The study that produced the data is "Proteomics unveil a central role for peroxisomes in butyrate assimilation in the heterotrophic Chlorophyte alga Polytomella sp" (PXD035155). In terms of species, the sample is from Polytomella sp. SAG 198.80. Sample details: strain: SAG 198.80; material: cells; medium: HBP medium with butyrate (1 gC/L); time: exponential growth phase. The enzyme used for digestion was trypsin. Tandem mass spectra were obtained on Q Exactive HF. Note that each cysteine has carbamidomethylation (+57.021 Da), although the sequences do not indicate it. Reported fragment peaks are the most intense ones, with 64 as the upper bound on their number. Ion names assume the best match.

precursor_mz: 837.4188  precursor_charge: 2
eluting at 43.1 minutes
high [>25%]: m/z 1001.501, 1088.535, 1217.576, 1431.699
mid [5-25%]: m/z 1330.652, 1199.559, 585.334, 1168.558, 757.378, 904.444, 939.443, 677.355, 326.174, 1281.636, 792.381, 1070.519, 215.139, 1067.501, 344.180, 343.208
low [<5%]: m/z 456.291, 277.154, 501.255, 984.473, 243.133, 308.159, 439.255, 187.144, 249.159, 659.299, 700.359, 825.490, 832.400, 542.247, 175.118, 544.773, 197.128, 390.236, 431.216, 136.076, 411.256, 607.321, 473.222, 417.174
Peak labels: 1001.501 (y9), 1088.535 (y10), 1217.576 (y11), 1431.699 (y13), 1330.652 (y12), 1199.559 (y11-H2O), 585.334 (y5), 757.378 (y7), 904.444 (y8), 326.174 (b3-H2O), 1070.519 (y10-H2O), 215.139 (a2), 344.180 (b3), 343.208 (y3), 456.291 (y4), 501.255 (y9^2+), 984.473 (y9-NH3), 243.133 (b2), 439.255 (b4-H2O), 659.299 (internal PFGDEL), 700.359 (y6), 175.118 (y1), 544.773 (y10^2+), 417.174 (internal PFGD)
Potential peptides:
  EITLESPFGDELPAR (almost certain, 99%)
Formula: C74H116N18O26
Monoisotopic mass: 1672.8308 Da
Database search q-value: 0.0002
Measured neutral mass: 1672.823 Da
Order taken from the database: E1-I2, P13-A14